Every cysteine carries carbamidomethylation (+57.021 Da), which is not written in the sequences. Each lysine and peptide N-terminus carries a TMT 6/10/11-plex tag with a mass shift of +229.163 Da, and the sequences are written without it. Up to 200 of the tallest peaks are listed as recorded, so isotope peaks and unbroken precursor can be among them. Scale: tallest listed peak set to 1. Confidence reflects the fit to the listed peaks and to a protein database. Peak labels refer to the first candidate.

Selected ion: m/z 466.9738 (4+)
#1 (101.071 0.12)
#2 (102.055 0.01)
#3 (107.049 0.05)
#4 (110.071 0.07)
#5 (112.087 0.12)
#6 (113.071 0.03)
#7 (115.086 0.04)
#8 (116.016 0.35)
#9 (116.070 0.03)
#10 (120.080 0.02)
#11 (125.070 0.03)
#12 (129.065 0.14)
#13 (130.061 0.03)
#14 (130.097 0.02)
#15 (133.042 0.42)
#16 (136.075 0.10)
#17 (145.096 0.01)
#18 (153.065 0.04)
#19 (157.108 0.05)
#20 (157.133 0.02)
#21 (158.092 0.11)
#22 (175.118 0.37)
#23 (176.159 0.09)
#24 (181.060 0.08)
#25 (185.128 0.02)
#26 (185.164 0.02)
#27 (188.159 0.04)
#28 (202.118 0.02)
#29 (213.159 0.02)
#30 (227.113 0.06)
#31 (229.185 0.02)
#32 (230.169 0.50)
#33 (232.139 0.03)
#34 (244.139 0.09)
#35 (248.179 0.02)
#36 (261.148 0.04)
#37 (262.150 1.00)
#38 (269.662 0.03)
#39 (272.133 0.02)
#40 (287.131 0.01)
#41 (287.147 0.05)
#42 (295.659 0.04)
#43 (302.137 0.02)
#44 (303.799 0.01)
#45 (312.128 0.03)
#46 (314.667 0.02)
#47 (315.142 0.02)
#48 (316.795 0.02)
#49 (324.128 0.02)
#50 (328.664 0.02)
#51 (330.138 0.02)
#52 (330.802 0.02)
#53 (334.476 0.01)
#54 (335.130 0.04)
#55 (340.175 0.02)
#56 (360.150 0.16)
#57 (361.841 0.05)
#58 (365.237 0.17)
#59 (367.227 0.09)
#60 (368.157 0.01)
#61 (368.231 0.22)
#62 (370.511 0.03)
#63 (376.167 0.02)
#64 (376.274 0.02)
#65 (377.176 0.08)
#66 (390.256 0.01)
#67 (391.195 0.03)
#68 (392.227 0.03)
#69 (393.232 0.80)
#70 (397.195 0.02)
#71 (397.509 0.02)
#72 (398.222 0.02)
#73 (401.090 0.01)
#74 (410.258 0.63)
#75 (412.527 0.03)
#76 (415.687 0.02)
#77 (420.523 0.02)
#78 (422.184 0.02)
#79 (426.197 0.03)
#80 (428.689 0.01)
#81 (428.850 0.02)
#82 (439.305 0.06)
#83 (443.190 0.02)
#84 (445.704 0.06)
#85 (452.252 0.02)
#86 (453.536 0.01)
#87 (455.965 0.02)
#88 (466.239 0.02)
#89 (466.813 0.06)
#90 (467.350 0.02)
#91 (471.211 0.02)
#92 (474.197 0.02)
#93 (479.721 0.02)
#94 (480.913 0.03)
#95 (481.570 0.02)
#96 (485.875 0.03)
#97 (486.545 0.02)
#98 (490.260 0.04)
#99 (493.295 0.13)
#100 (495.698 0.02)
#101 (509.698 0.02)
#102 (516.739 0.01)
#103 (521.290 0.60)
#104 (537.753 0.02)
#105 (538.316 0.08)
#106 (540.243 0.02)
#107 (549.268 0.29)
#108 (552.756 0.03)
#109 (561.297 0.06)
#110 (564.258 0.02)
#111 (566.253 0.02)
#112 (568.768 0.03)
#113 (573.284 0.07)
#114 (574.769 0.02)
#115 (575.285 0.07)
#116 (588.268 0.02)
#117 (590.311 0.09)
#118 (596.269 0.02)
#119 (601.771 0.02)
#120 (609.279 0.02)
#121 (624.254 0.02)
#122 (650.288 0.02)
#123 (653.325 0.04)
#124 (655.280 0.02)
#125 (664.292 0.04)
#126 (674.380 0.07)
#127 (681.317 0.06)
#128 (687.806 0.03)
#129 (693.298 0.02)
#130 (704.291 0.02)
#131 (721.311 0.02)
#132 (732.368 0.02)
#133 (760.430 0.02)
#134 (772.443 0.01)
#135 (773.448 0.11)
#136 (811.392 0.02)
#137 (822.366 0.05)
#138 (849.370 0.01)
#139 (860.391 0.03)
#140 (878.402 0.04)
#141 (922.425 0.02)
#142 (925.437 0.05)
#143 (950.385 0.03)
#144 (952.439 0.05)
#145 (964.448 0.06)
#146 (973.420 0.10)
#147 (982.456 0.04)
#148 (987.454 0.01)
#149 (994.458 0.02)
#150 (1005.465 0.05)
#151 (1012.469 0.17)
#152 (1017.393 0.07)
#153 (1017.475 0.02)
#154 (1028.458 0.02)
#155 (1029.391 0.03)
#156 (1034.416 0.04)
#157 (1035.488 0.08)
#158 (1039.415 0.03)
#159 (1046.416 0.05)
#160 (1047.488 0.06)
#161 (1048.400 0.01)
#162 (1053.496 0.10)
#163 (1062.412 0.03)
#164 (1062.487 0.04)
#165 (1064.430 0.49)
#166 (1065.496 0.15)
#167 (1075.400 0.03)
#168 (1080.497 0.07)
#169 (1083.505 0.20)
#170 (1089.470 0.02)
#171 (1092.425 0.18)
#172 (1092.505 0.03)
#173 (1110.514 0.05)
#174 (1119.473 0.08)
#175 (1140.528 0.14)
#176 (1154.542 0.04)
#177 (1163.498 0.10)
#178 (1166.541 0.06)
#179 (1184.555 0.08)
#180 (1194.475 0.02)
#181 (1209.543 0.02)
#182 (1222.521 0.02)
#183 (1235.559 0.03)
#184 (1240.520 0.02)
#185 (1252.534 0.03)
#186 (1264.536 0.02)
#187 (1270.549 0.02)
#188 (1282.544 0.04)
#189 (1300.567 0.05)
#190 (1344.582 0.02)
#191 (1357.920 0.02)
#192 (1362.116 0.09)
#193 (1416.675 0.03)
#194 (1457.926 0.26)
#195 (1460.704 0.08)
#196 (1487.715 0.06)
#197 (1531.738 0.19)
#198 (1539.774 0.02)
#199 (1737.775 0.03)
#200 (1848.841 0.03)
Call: unidentified

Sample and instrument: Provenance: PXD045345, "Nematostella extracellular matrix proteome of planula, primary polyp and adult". Sampled organism(s): Nematostella vectensis. Experimental condition: material: decellularized mesoglea (extracellular matrix). The digestion used trypsin. Data acquired on Q Exactive.